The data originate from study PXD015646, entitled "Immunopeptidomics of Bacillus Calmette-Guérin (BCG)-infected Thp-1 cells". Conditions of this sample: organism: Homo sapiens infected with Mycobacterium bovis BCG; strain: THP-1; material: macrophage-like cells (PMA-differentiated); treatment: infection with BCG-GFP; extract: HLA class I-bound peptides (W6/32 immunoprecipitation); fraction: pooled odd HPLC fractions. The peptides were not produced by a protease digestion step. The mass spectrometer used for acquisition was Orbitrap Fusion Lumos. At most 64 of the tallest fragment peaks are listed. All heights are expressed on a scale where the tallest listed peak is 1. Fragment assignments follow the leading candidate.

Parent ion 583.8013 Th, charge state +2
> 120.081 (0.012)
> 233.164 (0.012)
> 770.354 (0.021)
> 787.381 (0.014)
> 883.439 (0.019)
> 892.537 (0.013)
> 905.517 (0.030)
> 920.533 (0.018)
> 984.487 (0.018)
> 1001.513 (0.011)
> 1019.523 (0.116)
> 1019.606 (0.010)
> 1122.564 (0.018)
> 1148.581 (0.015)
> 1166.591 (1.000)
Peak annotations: 787.381 (b(6)+), 1001.513 (b(8)+ +IT), 770.354 (b(6)-NH3+), 883.439 (b(7)-NH3+), 984.487 (b(8)-NH3+), 1166.591 (p+), 120.081 (imm(F))
Candidates:
- (-17.03)-QERSFRITF [0.90]
Mods: cyclisation to pyroglutamate on the N-terminus
Molecular formula: C53H79N15O15
Monoisotopic mass: 1165.5880 Da
Intensity explained: 82%